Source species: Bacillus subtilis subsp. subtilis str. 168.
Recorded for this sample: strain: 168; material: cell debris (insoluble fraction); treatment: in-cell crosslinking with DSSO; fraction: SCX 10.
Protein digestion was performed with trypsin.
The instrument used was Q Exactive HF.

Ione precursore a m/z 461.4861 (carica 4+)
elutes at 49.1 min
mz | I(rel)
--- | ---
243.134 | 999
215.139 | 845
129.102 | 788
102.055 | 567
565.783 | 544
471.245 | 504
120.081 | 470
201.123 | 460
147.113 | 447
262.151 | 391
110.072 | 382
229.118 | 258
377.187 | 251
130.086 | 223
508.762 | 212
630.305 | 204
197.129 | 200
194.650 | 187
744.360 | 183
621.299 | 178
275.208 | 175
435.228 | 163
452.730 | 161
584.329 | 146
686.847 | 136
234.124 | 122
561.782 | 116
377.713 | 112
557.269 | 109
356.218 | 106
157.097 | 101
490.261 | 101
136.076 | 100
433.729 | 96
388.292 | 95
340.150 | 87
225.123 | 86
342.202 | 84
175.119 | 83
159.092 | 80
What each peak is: immonium E at 102.055, immonium H at 110.072, immonium F at 120.081, y1-18 at 129.102, y1-17 at 130.086, y1 at 147.113, y3^2+ at 194.650, ID-28 internal at 201.123, a2 at 215.139, b2-18 at 225.123, ID internal at 229.118, b2 at 243.134, y2 at 275.208, IDI internal at 342.202, b3 at 356.218, y6^2+ at 377.713, y3 at 388.292, y7^2+ at 435.228, b4 at 471.245, y8^2+ at 508.762, y9-17^2+ at 557.269, y9^2+ at 565.783, b5 at 584.329, y10-18^2+ at 621.299, y10^2+ at 630.305, y11^2+ at 686.847, y12^2+ at 744.360
Suggested sequence: IEIDIENFDHNDIKK
Estimated probability: 99%
Modified residues: none; Molecular formula: C81H127N21O28; Calculated mass: 1841.9159 Da; Error: -0.4 ppm; Explained intensity: 82%; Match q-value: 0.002; Source protein: Poly(glycerol-phosphate) alpha-glucosyltransferase (tagE, P13484); Residues: 555-569; Observed mass: 1841.915 Da